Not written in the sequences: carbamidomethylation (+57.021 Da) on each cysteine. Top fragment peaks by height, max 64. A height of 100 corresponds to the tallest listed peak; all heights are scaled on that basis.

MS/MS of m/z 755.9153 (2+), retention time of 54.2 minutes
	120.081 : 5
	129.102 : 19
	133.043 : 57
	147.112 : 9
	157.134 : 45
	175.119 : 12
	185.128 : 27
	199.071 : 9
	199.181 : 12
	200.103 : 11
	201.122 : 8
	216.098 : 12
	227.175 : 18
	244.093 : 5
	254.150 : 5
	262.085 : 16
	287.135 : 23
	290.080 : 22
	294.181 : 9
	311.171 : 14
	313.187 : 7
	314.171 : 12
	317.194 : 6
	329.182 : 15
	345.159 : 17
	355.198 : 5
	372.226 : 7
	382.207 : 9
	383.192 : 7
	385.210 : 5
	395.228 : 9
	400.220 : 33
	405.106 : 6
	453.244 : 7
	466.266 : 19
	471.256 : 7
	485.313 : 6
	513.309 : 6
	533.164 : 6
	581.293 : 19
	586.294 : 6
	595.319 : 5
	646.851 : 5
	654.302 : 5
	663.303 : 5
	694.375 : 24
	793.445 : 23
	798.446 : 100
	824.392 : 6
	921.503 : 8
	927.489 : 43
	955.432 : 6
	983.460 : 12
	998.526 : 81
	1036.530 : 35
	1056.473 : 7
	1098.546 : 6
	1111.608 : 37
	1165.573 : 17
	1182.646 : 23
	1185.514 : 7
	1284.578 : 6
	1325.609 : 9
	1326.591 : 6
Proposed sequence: LSQALAEPALAEAAR
Match probability: 99%
Alternatives: none
Modifications: none; Theoretical neutral mass: 1509.8151 Da; Mass error: +0.6 ppm; Share of listed intensity explained: 44%; Backbone bonds with an ion: 8 of 14; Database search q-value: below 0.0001; Protein match: Carboxylate--amine ligase (MXAN_2939, Q1D874); Measured neutral mass: 1509.816 Da
Fragment annotation: 175.119 = y1; 201.122 = b2; 287.135 = internal SQA; 311.171 = b3-H2O; 313.187 = internal QAL; 314.171 = internal LAE; 317.194 = y3; 329.182 = b3; 372.226 = a4; 382.207 = b4-H2O; 383.192 = b4-NH3; 385.210 = internal ALAE; 400.220 = b4; 513.309 = b5; 646.851 = y13-H2O++; 798.446 = y8; 927.489 = y9; 998.526 = y10; 1111.608 = y11; 1182.646 = y12

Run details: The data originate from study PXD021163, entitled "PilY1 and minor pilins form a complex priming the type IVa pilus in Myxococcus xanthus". The sample was taken from Myxococcus xanthus DK 1622. Conditions of this sample: strain: DK1622 derivative. The proteins underwent trypsin digestion. Measurements were performed with Q Exactive as the instrument.